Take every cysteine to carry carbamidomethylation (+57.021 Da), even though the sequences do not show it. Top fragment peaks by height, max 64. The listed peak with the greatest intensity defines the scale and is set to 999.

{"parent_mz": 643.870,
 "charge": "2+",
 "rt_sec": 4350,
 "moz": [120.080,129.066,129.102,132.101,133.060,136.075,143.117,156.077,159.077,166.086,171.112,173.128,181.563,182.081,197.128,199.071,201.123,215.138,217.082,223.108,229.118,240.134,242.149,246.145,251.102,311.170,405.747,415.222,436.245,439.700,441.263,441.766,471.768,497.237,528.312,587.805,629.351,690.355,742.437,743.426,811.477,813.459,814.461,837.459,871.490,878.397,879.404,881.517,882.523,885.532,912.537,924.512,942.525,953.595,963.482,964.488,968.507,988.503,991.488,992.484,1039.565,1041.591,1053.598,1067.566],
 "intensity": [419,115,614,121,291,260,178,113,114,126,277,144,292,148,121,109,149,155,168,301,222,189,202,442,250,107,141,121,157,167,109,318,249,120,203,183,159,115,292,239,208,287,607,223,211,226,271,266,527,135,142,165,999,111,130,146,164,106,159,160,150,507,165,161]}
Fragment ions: y_1 = 133.060; y_2 = 246.145; b_2 = 159.077; b_4 = 415.222; b_5 = 528.312; b_6 = 629.351; b_7 = 742.437; b_8 = 871.490; b_8++ = 436.245; b_9 = 942.525; b_9++ = 471.768; b_10 = 1041.591; y_2-NH3 = 229.118; b_9-H2O = 924.512
Top candidate: TGQKITLEAVLN (prob. 99%)
Calculated mass: 1285.7242 Da
Share of listed intensity explained: 29%
Backbone bonds with an ion: 9 of 11
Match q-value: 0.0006
Protein's organism: Homo sapiens
Precursor neutral mass: 1285.725 Da
Cleavage: one end was not made by the enzyme
Order taken from the database: T1-G2, Q3-K4

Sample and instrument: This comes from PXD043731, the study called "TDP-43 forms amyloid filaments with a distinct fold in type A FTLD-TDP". The material is from Homo sapiens. Proteins were subjected to digestion with chymotrypsin. Instrument: Orbitrap Eclipse (fragmentation by HCD).